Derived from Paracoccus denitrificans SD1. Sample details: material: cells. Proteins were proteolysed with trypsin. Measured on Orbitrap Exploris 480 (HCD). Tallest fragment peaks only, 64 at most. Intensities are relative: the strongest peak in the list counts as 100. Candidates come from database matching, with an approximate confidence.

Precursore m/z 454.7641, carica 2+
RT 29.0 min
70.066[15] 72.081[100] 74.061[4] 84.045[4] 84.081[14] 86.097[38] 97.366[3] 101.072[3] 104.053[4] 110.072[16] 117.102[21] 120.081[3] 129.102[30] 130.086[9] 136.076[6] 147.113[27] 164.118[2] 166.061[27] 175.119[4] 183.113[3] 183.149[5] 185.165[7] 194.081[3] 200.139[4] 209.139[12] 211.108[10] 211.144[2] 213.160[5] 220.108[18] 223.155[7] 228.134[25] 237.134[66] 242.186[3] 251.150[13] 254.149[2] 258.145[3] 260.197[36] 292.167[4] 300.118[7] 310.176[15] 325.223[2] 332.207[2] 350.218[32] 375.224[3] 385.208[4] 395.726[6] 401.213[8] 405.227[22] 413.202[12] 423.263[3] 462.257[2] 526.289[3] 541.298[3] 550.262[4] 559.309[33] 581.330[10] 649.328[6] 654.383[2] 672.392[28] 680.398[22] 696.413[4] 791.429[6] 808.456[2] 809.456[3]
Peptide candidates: {"VHLPSDLK": "firm"}
Chemical formula: C41H69N11O12; Theoretical neutral mass: 907.5127 Da; Error: +1.0 ppm; Source protein: 1-deoxy-D-xylulose-5-phosphate synthase (dxs, A1AZ20); Measured neutral mass: 907.514 Da; Stretches of unproven order: none
Peak labels: P immonium 70.066, V immonium 72.081, K-NH3 immonium 84.081, L/I immonium 86.097, H immonium 110.072, y1-H2O 129.102, y1-NH3 130.086, y1 147.113, int LP-CO 183.149, a2 209.139, int LP 211.144, int HL-CO 223.155, b2 237.134, y2-H2O 242.186, int HL 251.150, y2 260.197, int PSD 300.118, b3-H2O 332.207, b3 350.218, y3 375.224, y7 2+ 405.227, int LPSD 413.202, y4 462.257, y5-H2O 541.298, y5 559.309, b6 649.328, y6-H2O 654.383, y6 672.392, y7 809.456